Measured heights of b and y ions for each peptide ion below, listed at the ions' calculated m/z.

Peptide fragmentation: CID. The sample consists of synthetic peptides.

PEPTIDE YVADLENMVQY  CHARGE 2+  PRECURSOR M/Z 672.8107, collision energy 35
263.139;4 "b2"
310.140;49 "y2"
334.176;6 "b3"
409.208;18 "y3"
449.203;13 "b4"
540.249;12 "y4"
562.287;21 "b5"
654.292;100 "y5"
691.330;70 "b6"
783.334;19 "y6"
805.373;12 "b7"
896.418;4 "y7"
936.413;53 "b8"
1011.445;9 "y8"
1035.482;75 "b9"
1082.482;1 "y9"
1163.540;87 "b10"

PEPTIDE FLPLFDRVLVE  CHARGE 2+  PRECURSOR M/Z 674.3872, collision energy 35
247.129;8 "y2"
261.160;8 "b2"
358.213;2 "b3"
360.213;2 "y3"
445.250;1 "b7^2"
459.281;2 "y4"
471.297;13 "b4"
494.784;1 "b8^2"
495.785;1 "y8^2"
544.311;100 "y9^2"
551.326;12 "b9^2"
600.853;75 "y10^2"
600.861;38 "b10^2"
615.382;4 "y5"
618.365;9 "b5"
730.409;6 "y6"
877.478;6 "y7"
889.493;3 "b7"
988.561;8 "b8"
990.562;3 "y8"
1087.615;41 "y9"
1101.646;16 "b9"
1200.714;12 "b10"

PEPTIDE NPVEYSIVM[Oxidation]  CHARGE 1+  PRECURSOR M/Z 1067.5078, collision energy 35
378.206;2 "y3"
440.214;10 "b4"
465.238;4 "y4"
603.277;20 "b5"
628.301;13 "y5"
690.309;20 "b6"
757.344;16 "y6"
803.393;33 "b7"
856.412;5 "y7"
902.462;100 "b8"
953.465;7 "y8"

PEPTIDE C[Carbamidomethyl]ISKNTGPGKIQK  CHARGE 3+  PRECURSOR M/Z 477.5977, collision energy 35
147.113;2 "y1"
258.679;1 "y4^2"
274.122;7 "b2"
275.171;2 "y2"
335.716;19 "y6^2"
352.673;2 "b6^2"
361.154;2 "b3"
364.227;8 "y7^2"
381.184;5 "b7^2"
388.255;3 "y3"
414.751;3 "y8^2"
429.711;1 "b8^2"
471.772;50 "y9^2"
489.249;1 "b4"
516.350;1 "y4"
522.269;2 "b10^2"
535.819;4 "y10^2"
573.372;5 "y5"
579.336;100 "y11^2"
603.292;2 "b5"
635.878;5 "y12^2"
642.840;14 "b12^2"
670.425;27 "y6"
704.340;2 "b6"
727.446;6 "y7"
761.361;6 "b7"
828.494;1 "y8"
942.537;2 "y9"

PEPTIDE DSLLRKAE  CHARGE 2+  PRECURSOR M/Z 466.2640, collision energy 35
148.060;4 "y1"
203.066;4 "b2"
219.098;6 "y2"
308.692;4 "y5^2"
316.150;3 "b3"
347.193;4 "y3"
357.219;2 "b6^2"
365.235;25 "y6^2"
392.737;35 "b7^2"
408.751;100 "y7^2"
429.234;1 "b4"
503.294;14 "y4"
585.336;6 "b5"
616.378;30 "y5"
713.430;16 "b6"
729.462;8 "y6"
784.468;5 "b7"

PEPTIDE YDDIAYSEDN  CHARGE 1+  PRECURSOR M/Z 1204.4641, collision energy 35
377.130;1 "y3"
394.124;5 "b3"
464.162;9 "y4"
507.209;1 "b4"
578.246;30 "b5"
627.226;64 "y5"
698.263;47 "y6"
741.309;99 "b6"
811.347;6 "y7"
828.341;32 "b7"
926.374;8 "y8"
957.384;51 "b8"
1072.411;100 "b9"